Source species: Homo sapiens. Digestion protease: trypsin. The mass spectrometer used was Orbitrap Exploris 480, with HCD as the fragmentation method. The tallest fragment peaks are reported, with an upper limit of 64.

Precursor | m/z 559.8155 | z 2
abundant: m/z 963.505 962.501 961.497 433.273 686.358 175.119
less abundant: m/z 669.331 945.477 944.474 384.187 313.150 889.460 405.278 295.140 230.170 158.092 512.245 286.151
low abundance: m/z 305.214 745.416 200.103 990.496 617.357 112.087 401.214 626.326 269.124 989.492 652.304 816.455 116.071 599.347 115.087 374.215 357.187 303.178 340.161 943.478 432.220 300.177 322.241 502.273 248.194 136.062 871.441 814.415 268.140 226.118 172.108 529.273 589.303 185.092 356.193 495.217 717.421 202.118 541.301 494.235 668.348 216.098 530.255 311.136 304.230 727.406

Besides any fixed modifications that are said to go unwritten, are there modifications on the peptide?
Yes, namely a TMTpro tag on the N-terminus.

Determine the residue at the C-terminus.
R, arginine.

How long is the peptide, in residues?
A total of 7 residues.

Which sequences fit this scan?
[+304.2071]-QPSQAQR
ID confidence: 0.99

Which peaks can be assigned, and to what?
175.12 = y1, 303.18 = y2, 374.22 = y3, 502.27 = y4, 589.30 = y5, 686.36 = y6, 433.27 = b1, 617.36 = b3, 745.42 = b4, 816.46 = b5, 158.09 = y1-17, 286.15 = y2-17, 357.19 = y3-17, 668.35 = y6-18, 669.33 = y6-17, 599.35 = b3-18, 727.41 = b4-18, 405.28 = a1, 717.42 = a4, 295.14 = int(PSQ-18), 313.15 = int(PSQ), 384.19 = int(PSQA), 512.25 = int(PSQAQ), 112.09 = Imm-R-17, 305.21 = whole tag

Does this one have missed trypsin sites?
Missed sites: 0.

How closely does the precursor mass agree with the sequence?
Theoretical m/z = 559.8155, thus error = 0.0 ppm.

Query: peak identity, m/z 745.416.
It is b4 at m/z 745.416: the first 4 residues (QPSQ), charge 1+.